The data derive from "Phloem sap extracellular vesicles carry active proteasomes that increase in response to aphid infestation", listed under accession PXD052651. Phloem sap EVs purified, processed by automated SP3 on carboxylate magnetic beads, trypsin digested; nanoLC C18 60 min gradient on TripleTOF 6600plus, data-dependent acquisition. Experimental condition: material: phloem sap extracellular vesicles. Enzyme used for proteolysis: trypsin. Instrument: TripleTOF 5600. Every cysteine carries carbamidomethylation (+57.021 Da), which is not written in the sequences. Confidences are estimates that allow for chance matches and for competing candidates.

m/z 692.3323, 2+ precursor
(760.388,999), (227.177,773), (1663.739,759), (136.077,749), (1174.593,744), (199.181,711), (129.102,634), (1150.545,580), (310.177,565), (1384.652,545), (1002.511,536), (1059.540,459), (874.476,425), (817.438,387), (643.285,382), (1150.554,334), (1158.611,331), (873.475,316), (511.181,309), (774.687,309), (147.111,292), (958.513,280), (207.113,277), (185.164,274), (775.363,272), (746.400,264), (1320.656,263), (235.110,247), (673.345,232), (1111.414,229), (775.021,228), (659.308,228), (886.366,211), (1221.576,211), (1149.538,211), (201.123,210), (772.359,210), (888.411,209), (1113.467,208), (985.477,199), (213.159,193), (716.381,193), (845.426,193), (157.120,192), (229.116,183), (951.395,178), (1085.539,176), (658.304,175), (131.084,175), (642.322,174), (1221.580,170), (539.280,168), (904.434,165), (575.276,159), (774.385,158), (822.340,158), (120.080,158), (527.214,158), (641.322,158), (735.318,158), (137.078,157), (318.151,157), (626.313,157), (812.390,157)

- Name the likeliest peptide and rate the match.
  YAM(ox)ELSSYIYK (confident)

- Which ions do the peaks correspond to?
  129.102 → y_1-H2O
136.077 → imm(Y)
147.111 → y_1
207.113 → a_2
235.110 → b_2
310.177 → y_2
511.181 → b_4
575.276 → y_9^2
673.345 → y_5
760.388 → y_6
873.475 → y_7
985.477 → y_8-NH3
1002.511 → y_8
1149.538 → y_9

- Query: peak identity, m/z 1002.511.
  m/z 1002.511 represents y_8, namely the last 8 residues (ELSSYIYK), charge 1+.